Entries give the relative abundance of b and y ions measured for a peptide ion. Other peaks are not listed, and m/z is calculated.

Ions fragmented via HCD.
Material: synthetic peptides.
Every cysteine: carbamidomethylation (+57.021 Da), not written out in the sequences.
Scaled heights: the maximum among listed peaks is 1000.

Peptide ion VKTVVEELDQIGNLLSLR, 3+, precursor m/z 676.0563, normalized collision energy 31
<pre>
175.119 <45> "y1"
228.171 <54> "b2"
288.203 <33> "y2"
329.218 <20> "b3"
375.235 <217> "y3"
393.224 <15> "b7++"
428.287 <56> "b4"
443.279 <22> "y8++"
488.319 <295> "y4"
507.279 <56> "b9++"
527.355 <75> "b5"
571.309 <57> "b10++"
601.403 <108> "y5"
627.851 <16> "b11++"
656.398 <50> "b6"
713.383 <24> "b13++"
715.446 <170> "y6"
769.925 <41> "b14++"
772.468 <1000> "y7"
785.440 <95> "b7"
885.552 <218> "y8"
898.524 <65> "b8"
1013.551 <133> "b9"
1128.637 <36> "y10"
1141.610 <231> "b10"
1254.694 <14> "b11"
1311.715 <19> "b12"
</pre>

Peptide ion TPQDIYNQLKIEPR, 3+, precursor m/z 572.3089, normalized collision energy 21
<pre>
199.108 <256> "b2"
272.172 <827> "y2"
321.700 <38> "y5++"
327.166 <30> "b3"
378.242 <30> "y6++"
401.214 <32> "y3"
442.193 <118> "b4"
499.293 <190> "y8++"
514.298 <135> "y4"
555.277 <208> "b5"
580.825 <636> "y9++"
637.367 <338> "y10++"
642.393 <139> "y5"
694.880 <894> "y11++"
722.378 <813> "b12++"
758.910 <1000> "y12++"
807.436 <94> "y13++"
960.442 <47> "b8"
997.579 <38> "y8"
</pre>

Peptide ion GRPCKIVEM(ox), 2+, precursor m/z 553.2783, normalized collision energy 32
<pre>
166.053 <1000> "y1"
214.130 <133> "b2"
295.096 <270> "y2"
300.158 <39> "b5++"
356.700 <123> "b6++"
394.164 <60> "y3"
406.234 <161> "b7++"
446.717 <48> "y7++"
507.248 <8> "y4"
599.308 <274> "b5"
712.392 <281> "b6"
811.461 <365> "b7"
892.427 <45> "y7"
940.503 <278> "b8"
</pre>

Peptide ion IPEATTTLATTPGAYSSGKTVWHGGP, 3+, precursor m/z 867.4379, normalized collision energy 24
<pre>
211.144 <205> "b2"
230.114 <221> "y3"
340.187 <160> "b3"
367.172 <103> "y4"
411.224 <128> "b4"
512.271 <137> "b5"
553.252 <113> "y5"
714.367 <131> "b7"
750.865 <1000> "y15++"
801.389 <306> "y16++"
827.451 <99> "b8"
851.913 <422> "y17++"
887.431 <666> "y18++"
898.488 <115> "b9"
943.973 <416> "y19++"
994.497 <387> "y20++"
1025.516 <162> "y10"
1045.021 <430> "y21++"
1095.545 <616> "y22++"
1112.548 <269> "y11"
1131.063 <413> "y23++"
1195.585 <268> "y24++"
1500.723 <222> "y15"
</pre>

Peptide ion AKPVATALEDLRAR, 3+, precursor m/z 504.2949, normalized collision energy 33
<pre>
175.119 <41> "y1"
200.139 <75> "b2"
246.156 <9> "y2"
258.174 <81> "y4++"
297.192 <2> "b3"
315.688 <9> "y5++"
402.257 <3> "y3"
436.751 <11> "y7++"
472.270 <33> "y8++"
515.341 <66> "y4"
522.793 <70> "y9++"
558.312 <379> "y10++"
607.846 <167> "y11++"
630.368 <18> "y5"
633.364 <3> "b12++"
656.373 <1000> "y12++"
759.411 <14> "y6"
872.495 <10> "y7"
943.532 <9> "y8"
1044.580 <11> "y9"
1109.620 <3> "b11"
1115.617 <16> "y10"
</pre>

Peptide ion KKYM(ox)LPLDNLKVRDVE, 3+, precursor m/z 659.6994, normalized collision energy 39
<pre>
129.102 <1000> "b2++"
148.060 <163> "y1"
257.197 <77> "b2"
373.214 <29> "y6++"
429.756 <29> "y7++"
486.777 <20> "y8++"
518.257 <146> "y4"
600.833 <46> "y10++"
617.325 <345> "y5"
649.359 <124> "y11++"
680.380 <63> "b5"
745.420 <445> "y6"
858.504 <108> "y7"
972.547 <147> "y8"
1087.574 <122> "y9"
1200.658 <58> "y10"
1297.711 <172> "y11"
</pre>

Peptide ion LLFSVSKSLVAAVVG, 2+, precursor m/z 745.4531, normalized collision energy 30
<pre>
175.108 <676> "y2"
227.175 <735> "b2"
274.176 <91> "y3"
374.244 <148> "b3"
461.276 <111> "b4"
488.297 <121> "b9++"
515.319 <205> "y6"
537.832 <370> "b10++"
560.344 <163> "b5"
573.350 <796> "b11++"
608.869 <406> "b12++"
647.376 <70> "b6"
658.403 <137> "b13++"
775.471 <67> "b7"
862.503 <83> "b8"
975.587 <249> "b9"
1074.656 <359> "b10"
1145.693 <329> "b11"
1216.730 <1000> "b12"
1315.798 <250> "b13"
</pre>

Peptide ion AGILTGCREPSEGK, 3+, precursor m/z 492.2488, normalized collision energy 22
<pre>
129.066 <28> "b2"
147.113 <2> "y1"
204.134 <21> "y2"
242.150 <165> "b3"
259.134 <1> "y5++"
333.177 <1> "y3"
355.234 <43> "b4"
401.706 <5> "y7++"
415.221 <1> "b8++"
456.282 <22> "b5"
479.742 <8> "b9++"
481.722 <13> "y8++"
510.232 <211> "y9++"
513.303 <2> "b6"
517.262 <17> "y5"
528.269 <1> "b10++"
560.756 <643> "y10++"
617.298 <1000> "y11++"
636.306 <3> "b12++"
646.304 <3> "y6"
673.840 <131> "y12++"
702.351 <212> "y13++"
</pre>

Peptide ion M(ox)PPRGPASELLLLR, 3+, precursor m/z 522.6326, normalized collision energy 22
<pre>
175.119 <75> "y1"
201.147 <6> "y3++"
245.095 <66> "b2"
249.628 <11> "b4++"
257.689 <86> "y4++"
278.139 <10> "b5++"
288.203 <201> "y2"
314.231 <130> "y5++"
326.665 <30> "b6++"
342.148 <7> "b3"
362.184 <169> "b7++"
378.753 <26> "y6++"
401.287 <636> "y3"
405.700 <145> "b8++"
422.269 <73> "y7++"
470.221 <727> "b9++"
498.249 <6> "b4"
506.314 <9> "y9++"
514.371 <1000> "y4"
526.763 <868> "b10++"
534.824 <9> "y10++"
555.271 <15> "b5"
583.305 <347> "b11++"
612.875 <32> "y11++"
627.455 <442> "y5"
639.847 <89> "b12++"
661.401 <711> "y12++"
696.389 <25> "b13++"
709.928 <487> "y13++"
723.361 <116> "b7"
756.498 <108> "y6"
810.393 <66> "b8"
843.530 <94> "y7"
914.567 <24> "y8"
939.435 <273> "b9"
1052.519 <87> "b10"
1068.641 <7> "y10"
1165.603 <8> "b11"
</pre>

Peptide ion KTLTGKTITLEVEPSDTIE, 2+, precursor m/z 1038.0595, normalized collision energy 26
<pre>
444.282 <94> "b4"
629.398 <99> "b6"
661.304 <1000> "y6"
707.911 <136> "b13++"
790.346 <190> "y7"
799.954 <109> "b15++"
843.530 <139> "b8"
857.467 <403> "b16++"
907.991 <500> "b17++"
964.533 <579> "b18++"
1057.662 <163> "b10"
1186.704 <171> "b11"
1285.773 <376> "b12"
1414.815 <793> "b13"
</pre>

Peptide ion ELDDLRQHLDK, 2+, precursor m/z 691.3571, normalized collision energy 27
<pre>
147.113 <215> "y1"
243.134 <32> "b2"
262.140 <469> "y2"
375.224 <254> "y3"
455.267 <446> "y7++"
473.188 <125> "b4"
504.249 <270> "b8++"
512.283 <59> "y4"
512.780 <447> "y8++"
560.791 <134> "b9++"
570.294 <67> "y9++"
618.304 <1000> "b10++"
626.836 <222> "y10++"
742.373 <53> "b6"
870.432 <143> "b7"
909.526 <158> "y7"
1007.490 <302> "b8"
1120.575 <249> "b9"
1139.580 <160> "y9"
1235.601 <180> "b10"
</pre>

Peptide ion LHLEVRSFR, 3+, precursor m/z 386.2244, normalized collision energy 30
<pre>
175.119 <60> "y1"
251.150 <246> "b2"
283.164 <3> "y4++"
322.187 <14> "y2"
332.698 <453> "y5++"
364.234 <20> "b3"
397.219 <143> "y6++"
409.219 <63> "y3"
453.761 <1000> "y7++"
493.277 <10> "b4"
522.291 <352> "y8++"
565.320 <3> "y4"
664.389 <12> "y5"
793.432 <12> "y6"
906.516 <9> "y7"
</pre>

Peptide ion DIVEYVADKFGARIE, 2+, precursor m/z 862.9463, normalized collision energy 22
<pre>
229.118 <406> "b2"
328.187 <283> "b3"
417.246 <175> "y3"
457.229 <493> "b4"
488.283 <107> "y4"
545.304 <423> "y5"
553.304 <43> "y10++"
620.293 <490> "b5"
634.835 <459> "y11++"
692.373 <500> "y6"
699.357 <304> "y12++"
719.361 <516> "b6"
732.878 <657> "b13++"
748.891 <698> "y13++"
789.420 <952> "b14++"
790.398 <265> "b7"
805.433 <403> "y14++"
820.468 <1000> "y7"
905.425 <503> "b8"
935.495 <368> "y8"
1006.532 <632> "y9"
1033.520 <86> "b9"
1105.600 <324> "y10"
1180.589 <134> "b10"
1268.663 <227> "y11"
1397.706 <130> "y12"
</pre>

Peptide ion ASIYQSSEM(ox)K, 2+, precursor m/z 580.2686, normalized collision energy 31
<pre>
147.113 <199> "y1"
159.076 <196> "b2"
272.160 <173> "b3"
294.148 <161> "y2"
363.160 <28> "y6++"
423.191 <53> "y3"
435.224 <74> "b4"
444.692 <170> "y7++"
501.234 <81> "y8++"
510.223 <163> "y4"
544.750 <24> "y9++"
563.282 <30> "b5"
597.255 <679> "y5"
725.313 <570> "y6"
888.377 <1000> "y7"
1001.461 <139> "y8"
</pre>